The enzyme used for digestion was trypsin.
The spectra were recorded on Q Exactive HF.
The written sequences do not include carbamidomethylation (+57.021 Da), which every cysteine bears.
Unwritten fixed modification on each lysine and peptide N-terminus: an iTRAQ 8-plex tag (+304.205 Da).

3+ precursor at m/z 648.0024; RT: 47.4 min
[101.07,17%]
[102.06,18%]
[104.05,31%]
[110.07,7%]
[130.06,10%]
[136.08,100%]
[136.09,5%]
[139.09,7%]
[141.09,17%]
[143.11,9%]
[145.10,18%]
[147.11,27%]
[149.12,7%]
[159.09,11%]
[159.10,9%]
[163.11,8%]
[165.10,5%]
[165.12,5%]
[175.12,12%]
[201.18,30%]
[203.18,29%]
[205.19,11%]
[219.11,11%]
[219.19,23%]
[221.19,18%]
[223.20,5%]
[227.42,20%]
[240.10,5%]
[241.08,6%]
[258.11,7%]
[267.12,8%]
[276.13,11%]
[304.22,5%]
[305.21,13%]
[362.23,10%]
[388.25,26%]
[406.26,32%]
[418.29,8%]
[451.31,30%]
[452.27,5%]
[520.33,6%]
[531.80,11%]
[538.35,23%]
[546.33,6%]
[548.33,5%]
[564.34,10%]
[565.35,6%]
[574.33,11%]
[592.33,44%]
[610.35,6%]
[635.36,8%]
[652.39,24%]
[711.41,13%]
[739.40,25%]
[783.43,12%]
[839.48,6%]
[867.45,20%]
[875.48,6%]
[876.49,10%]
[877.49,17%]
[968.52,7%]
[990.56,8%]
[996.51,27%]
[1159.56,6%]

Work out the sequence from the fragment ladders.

The precursor ion (m/z 648.0024, charge 3+) has a neutral mass of 1940.985 Da.

Take water plus a proton (19.018) as the start and read the y series from the C-terminus:
y1 451.31: +432.29 = K(+304.21)
y2 538.35: +87.04 = S
y3 652.39: +114.04 = N
y4 783.43: +131.04 = M
From the last y ion to the whole peptide (MH+): 1158.56 = a gap, not read here

The b ladder begins at 1.007 (a proton) and is read from the N-terminus:
b1 406.26: +405.25 = T with the terminal +304.21
b2 592.33: +186.07 = W
b3 739.40: +147.07 = F
b4 867.45: +128.05 = Q
b5 996.51: +129.06 = E
b6 1159.56: +163.05 = Y

Match = TWFQEYMNSK, mass (calc.) = 1940.992 Da.

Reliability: 99%
Fragment matches: 101.07 (Imm-Q), 102.06 (Imm-E), 104.05 (Imm-M), 136.08 (Imm-Y), 159.09 (Imm-W), 276.13 (FQ internal), 305.21 (whole tag), 406.26 (b1), 451.31 (y1), 520.33 (y2-H2O), 538.35 (y2), 564.34 (a2), 574.33 (b2-H2O), 592.33 (b2), 635.36 (y3-NH3), 652.39 (y3), 711.41 (a3), 739.40 (b3), 783.43 (y4), 867.45 (b4), 996.51 (b5), 1159.56 (b6)